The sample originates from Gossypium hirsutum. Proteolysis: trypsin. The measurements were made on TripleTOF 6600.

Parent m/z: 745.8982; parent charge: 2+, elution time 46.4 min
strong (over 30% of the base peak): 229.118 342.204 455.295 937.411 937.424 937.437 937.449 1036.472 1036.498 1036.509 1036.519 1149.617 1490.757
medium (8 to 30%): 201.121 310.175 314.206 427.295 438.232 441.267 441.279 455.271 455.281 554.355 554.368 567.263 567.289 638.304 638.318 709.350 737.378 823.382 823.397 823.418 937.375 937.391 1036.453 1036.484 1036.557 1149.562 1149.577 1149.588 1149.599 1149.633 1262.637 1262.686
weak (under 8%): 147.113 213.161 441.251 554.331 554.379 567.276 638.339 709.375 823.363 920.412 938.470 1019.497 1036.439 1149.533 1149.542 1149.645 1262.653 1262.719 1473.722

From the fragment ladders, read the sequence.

Precursor (2+) at m/z 745.8982: neutral mass 1489.782 Da.

Reading the y ions from the C-terminus, with water plus a proton (19.018) as the start:
y1 147.113: +128.095 = K
y2 310.175: +163.062 = Y
y3 438.232: +128.057 = Q
y4 567.276: +129.044 = E
y5 638.318: +71.042 = A
y6 709.350: +71.032 = A
y7 823.397: +114.047 = N
y8 937.437: +114.040 = N
y9 1036.509: +99.072 = V
y10 1149.588: +113.079 = L/I
y11 1262.686: +113.098 = L/I
From the final y ion to the full peptide (MH+): 228.10 = tentatively D + L/I, or E + V, or M + P, or N + N, order unknown

For the b series, read from the N-terminus and start from a proton (1.007):
b2 229.118: +228.111 = tentatively D + L/I, or E + V, or M + P, order unknown
b3 342.204: +113.086 = L/I
b4 455.281: +113.077 = L/I
b5 554.355: +99.074 = V

Partial sequence: [228.111]LLVNNAAEQYK. L is written for L/I.

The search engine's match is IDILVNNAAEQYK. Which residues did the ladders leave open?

228.111 Da is ID, whose residues add up to 228.111.
Its calculated mass is 1489.778 Da, and the precursor gives 1489.782.

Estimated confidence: secure, 99%
Labelled peaks:
147.11  y1
310.18  y2
438.23  y3
567.28  y4
638.32  y5
709.35  y6
823.40  y7
937.44  y8
1036.51  y9
1149.59  y10
1262.69  y11
229.12  b2
342.20  b3
455.28  b4
554.36  b5
920.41  y8-NH3
1019.50  y9-NH3
1036.52  b10-NH3
201.12  a2
314.21  a3
737.38  precursor-NH3++
213.16  LV internal
441.27  DILV internal